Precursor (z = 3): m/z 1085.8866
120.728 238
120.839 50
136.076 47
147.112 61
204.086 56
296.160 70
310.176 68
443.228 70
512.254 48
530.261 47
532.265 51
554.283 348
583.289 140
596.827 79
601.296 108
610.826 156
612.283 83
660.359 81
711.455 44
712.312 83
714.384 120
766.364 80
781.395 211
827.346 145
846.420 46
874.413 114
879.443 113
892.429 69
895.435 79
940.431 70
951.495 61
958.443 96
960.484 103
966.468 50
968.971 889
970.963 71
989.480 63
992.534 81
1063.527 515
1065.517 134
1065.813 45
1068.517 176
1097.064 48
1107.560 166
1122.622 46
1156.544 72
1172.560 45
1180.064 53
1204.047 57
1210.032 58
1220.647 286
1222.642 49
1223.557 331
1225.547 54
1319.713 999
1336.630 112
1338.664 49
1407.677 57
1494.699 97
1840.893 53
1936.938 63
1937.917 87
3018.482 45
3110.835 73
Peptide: LSYHQHILDIVPPTFSALC[Carbamidomethyl]PANPTC[Carbamidomethyl]IYK
Confidence: confident, 99%
Alternatives: -
Modifications: carbamidomethylation on C19 and carbamidomethylation on C25 | Chemical formula: C149H227N37O41S2 | Matched intensity: 68% | Cleavages seen: 17 of 27 | From protein: Nuclear cap-binding protein subunit 1 (Ncbp1, Q3UYV9) | Position in protein: 459-486 | Organism: Mus musculus | Neutral mass: 3254.638 Da | Order not fixed by the main ion series: L1-H6, P12-F15, P23-T24, C25-I26
Peak annotations: immonium Y = 136.076, y(1) = 147.112, internal PPT = 296.160, y(2) = 310.176, internal PPTF = 443.228, internal PPTFS = 530.261, y(9)(2+) = 532.265, b(9)(2+) = 554.283, y(4) = 583.289, internal PPTFSA = 601.296, b(10)(2+) = 610.826, y(10)(2+) = 612.283, b(11)(2+) = 660.359, b(6) = 766.364, y(6) = 781.395, b(7) = 879.443, y(7) = 895.435, b(17)-H2O(2+) = 951.495, y(8) = 966.468, y(17)(2+) = 968.971, b(8) = 992.534, y(9) = 1063.527, b(19)(2+) = 1097.064, b(9) = 1107.560, b(10) = 1220.647, y(10) = 1223.557, b(11) = 1319.713, y(11) = 1336.630, y(12) = 1407.677, y(13) = 1494.699, y(17) = 1936.938

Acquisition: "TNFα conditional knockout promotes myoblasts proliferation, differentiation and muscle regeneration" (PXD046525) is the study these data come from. Taxon: Mus musculus. Proteins were cut into peptides with trypsin. Recorded with HCD fragmentation (instrument: Orbitrap Exploris 480).